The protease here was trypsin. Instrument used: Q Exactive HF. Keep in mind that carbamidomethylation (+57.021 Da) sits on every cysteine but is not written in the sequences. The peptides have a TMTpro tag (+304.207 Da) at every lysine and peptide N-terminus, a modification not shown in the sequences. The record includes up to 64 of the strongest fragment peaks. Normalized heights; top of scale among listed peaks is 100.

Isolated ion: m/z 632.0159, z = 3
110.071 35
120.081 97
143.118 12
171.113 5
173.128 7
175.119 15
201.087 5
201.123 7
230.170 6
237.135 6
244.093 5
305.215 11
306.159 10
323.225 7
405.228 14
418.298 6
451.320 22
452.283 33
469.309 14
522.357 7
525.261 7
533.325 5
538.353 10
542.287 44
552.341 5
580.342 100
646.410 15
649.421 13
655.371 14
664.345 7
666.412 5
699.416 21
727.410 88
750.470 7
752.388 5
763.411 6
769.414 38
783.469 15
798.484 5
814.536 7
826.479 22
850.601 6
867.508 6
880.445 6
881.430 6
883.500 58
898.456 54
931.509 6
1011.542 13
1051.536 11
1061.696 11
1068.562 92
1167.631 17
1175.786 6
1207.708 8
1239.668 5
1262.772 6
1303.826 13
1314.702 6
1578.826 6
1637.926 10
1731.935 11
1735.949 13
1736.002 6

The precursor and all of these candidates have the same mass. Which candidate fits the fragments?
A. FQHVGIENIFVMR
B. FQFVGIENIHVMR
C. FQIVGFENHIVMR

Answer B: FQFVGIENIHVMR. b and y ions matched to peaks: 6 for A, 17 for B and 10 for C.

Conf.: confident
Explained peaks:
110.071  H immonium
120.081  F immonium
143.118  internal GI-CO
171.113  internal GI
175.119  y1
237.135  internal HV
244.093  internal EN
305.215  cleaved tag
306.159  y2
405.228  y3
452.283  b1
525.261  y4-NH3
542.287  y4
580.342  b2
655.371  y5
699.416  a3
727.410  b3
752.388  y6-NH3
769.414  y6
798.484  a4
826.479  b4
880.445  y7-H2O
881.430  y7-NH3
883.500  b5
898.456  y7
1011.542  y8
1051.536  y9-NH3
1068.562  y9
1167.631  y10
1239.668  b8
1314.702  y11